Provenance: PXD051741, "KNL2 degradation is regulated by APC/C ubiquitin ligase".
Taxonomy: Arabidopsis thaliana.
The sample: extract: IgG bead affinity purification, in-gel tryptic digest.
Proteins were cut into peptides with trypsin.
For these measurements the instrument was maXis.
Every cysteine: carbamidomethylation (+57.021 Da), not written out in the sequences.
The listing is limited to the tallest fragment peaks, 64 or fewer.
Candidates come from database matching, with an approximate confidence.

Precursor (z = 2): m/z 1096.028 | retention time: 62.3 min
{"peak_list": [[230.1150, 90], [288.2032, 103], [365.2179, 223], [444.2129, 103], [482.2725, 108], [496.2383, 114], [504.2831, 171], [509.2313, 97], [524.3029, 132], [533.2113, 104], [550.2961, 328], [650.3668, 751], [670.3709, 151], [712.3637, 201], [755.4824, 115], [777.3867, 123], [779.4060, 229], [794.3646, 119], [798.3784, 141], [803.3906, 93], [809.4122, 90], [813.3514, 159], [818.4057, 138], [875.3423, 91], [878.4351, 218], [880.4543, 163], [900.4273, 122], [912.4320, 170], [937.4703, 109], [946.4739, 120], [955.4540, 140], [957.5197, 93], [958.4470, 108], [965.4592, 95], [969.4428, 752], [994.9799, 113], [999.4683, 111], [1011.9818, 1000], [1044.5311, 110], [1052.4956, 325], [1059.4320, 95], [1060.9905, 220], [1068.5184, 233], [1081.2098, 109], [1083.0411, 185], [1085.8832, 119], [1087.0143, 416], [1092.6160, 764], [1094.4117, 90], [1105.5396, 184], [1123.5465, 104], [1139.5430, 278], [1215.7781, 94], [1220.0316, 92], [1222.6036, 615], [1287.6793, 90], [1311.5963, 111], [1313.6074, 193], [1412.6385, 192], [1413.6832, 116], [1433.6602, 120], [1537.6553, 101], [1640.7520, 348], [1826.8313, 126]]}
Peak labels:
288.2032  y2 +LR
504.2831  y4 +SE
798.3784  y6 +MY
912.4320  y7 +N
969.4428  y8 +G
1068.5184  y9 +V
1139.5430  y10 +A
1311.5963  y12 +GD
1412.6385  y13 +T
1640.7520  y15 +VE
1826.8313  y16 +W
1011.9818  y18++ +PV
365.2179  b4
650.3668  b6 +WV
779.4060  b7 +E
880.4543  b8 +T
937.4703  b9 +G
1052.4956  b10 +D
1123.5465  b11 +A
1222.6036  b12 +V
1105.5396  b11-H2O
1087.0143  p-H2O++
482.2725  internal PVWV
712.3637  internal PVWVET
Likeliest peptide: PAPVWVETGDAVGNMYSELR
Certainty: confident, 99%
Theoretical neutral mass: 2190.0416 Da | Cleavages seen: 14 of 19